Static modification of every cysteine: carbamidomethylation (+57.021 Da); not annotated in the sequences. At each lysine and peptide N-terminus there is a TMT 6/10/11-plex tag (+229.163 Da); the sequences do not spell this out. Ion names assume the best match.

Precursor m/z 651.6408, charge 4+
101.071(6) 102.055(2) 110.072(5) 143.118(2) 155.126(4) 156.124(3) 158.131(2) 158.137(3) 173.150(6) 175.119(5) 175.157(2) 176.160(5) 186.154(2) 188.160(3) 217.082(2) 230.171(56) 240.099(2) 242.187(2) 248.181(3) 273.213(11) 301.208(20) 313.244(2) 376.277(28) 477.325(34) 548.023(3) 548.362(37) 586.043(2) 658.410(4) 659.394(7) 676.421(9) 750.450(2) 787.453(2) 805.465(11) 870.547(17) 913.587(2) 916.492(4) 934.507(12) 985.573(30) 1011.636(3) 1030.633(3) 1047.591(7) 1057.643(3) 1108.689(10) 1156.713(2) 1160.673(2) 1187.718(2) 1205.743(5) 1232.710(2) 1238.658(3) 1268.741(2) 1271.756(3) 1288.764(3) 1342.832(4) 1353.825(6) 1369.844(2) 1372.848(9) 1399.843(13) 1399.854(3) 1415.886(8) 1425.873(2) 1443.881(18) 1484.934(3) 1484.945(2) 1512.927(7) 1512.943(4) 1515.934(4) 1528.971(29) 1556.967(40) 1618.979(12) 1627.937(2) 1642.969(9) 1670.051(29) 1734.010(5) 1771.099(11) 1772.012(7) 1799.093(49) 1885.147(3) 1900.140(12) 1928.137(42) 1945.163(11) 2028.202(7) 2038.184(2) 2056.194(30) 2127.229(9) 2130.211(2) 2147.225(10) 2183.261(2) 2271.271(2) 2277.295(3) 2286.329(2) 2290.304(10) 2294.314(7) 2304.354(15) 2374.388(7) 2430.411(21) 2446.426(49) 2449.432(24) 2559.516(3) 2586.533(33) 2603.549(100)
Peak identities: imm(Q) (101.07), imm(E) (102.06), whole tag (230.17), a1 (273.21), b1 (301.21), y1 (376.28), y2 (477.33), y3 (548.36), y4-H2O (658.41), y4-NH3 (659.39), y4 (676.42), y5-H2O (787.45), y5 (805.47), b4 (870.55), y6-H2O (916.49), y6 (934.51), b5 (985.57), y7 (1047.59), y8 (1160.67), b6 (1342.83), a7 (1415.89), b7-H2O (1425.87), b7 (1443.88), a8 (1528.97), b8 (1556.97), y10 (1618.98), b9 (1670.05), y11 (1734.01), a10 (1771.10), b10 (1799.09), a11 (1900.14), b11 (1928.14), a12 (2028.20), b12-H2O (2038.18), b12 (2056.19), b13 (2127.23), y14-NH3 (2286.33), precursor (2603.55)
Proposed sequence: APKDDKTIIEEQATK
Confidence in the match: confident
Calculated mass: 2602.5353 Da
Error: -0.5 ppm
Share of listed intensity explained: 66%
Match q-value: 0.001
Protein match: Nuclear receptor-binding factor 2 (NRBF2, Q96F24)
Residues: 160-174
Precursor neutral mass: 2602.534 Da
Order taken from the database: P2-D4

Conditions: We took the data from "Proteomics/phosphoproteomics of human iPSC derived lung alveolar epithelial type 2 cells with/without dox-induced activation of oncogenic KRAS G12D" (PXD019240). Species: Homo sapiens. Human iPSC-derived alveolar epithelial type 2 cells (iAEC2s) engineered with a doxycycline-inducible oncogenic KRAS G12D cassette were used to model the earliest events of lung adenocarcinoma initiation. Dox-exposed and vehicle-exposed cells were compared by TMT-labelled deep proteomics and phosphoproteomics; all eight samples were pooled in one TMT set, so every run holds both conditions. Proteolysis: trypsin. Mass spectrometer: Q Exactive HF-X. Fragments with a clear isotope pattern were recalculated as singly charged ions.